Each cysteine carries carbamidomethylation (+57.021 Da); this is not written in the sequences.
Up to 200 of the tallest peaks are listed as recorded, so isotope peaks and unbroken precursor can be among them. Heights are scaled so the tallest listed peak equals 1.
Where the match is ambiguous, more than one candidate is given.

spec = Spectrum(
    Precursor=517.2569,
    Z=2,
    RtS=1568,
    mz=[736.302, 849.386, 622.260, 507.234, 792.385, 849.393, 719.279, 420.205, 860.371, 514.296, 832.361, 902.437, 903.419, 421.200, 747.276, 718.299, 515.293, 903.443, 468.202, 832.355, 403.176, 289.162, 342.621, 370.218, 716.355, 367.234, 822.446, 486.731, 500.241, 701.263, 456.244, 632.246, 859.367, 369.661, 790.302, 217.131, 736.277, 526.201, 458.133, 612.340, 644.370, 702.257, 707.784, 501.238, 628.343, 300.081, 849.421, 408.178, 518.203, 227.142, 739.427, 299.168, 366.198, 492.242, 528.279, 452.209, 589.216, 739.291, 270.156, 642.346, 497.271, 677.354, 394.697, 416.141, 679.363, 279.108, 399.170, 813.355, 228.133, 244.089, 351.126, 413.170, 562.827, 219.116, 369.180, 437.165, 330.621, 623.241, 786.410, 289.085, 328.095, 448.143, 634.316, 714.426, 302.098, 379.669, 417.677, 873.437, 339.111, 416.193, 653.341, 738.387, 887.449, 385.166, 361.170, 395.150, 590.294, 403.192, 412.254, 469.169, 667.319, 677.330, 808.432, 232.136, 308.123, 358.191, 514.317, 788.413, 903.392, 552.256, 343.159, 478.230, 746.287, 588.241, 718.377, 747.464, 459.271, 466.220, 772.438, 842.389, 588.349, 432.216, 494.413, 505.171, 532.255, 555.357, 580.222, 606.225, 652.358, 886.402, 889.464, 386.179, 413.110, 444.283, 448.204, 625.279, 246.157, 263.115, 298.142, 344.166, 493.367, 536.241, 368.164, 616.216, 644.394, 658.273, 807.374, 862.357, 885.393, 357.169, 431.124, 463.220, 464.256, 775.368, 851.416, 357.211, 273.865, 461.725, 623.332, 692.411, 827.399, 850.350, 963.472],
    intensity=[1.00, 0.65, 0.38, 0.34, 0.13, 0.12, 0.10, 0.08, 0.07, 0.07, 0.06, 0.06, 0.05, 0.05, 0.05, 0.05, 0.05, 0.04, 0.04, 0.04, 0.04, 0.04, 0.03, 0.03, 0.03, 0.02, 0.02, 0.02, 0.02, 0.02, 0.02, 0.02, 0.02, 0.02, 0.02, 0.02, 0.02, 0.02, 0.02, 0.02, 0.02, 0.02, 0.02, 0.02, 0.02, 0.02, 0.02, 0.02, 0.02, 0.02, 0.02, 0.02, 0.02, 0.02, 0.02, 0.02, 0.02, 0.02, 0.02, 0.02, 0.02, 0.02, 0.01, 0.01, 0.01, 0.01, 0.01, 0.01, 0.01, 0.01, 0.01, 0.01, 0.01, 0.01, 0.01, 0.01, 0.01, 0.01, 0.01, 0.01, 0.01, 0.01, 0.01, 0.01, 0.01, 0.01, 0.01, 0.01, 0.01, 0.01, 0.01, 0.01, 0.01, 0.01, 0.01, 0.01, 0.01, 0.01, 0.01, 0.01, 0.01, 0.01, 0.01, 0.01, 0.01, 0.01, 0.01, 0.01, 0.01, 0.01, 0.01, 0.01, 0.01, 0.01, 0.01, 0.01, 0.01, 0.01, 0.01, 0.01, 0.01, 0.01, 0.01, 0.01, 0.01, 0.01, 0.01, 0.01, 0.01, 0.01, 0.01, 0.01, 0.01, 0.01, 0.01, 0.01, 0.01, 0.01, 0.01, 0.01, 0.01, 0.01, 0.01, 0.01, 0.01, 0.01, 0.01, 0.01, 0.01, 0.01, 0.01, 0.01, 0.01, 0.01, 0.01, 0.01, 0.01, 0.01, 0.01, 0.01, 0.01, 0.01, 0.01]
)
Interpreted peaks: 289.162 y_3; 420.205 y_4; 507.234 y_5; 622.260 y_6; 736.302 y_7; 849.386 y_8; 412.254 b_4; 403.176 y_4-NH3; 718.299 y_7-H2O; 719.279 y_7-NH3; 832.361 y_8-NH3; 416.193 y_8-H2O(2+); 228.133 internal-LN; 343.159 internal-LND; 456.244 internal-LLND
Proposed peptide: ALLNDSMGGR (99%)
Modified residues: none
Formula: C41H72N14O15S
Theoretical neutral mass: 1032.5022 Da
Matched intensity: 52%
Backbone bonds with an ion: 6 of 9
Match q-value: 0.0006
Organism: Caulobacter vibrioides
Observed mass: 1032.499 Da

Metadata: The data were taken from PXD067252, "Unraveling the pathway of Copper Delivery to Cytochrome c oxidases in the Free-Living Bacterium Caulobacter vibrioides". Species: Caulobacter vibrioides NA1000. Sample conditions: strain: NA1000; material: whole cells. Proteins were proteolysed with trypsin. Instrument = timsTOF Pro.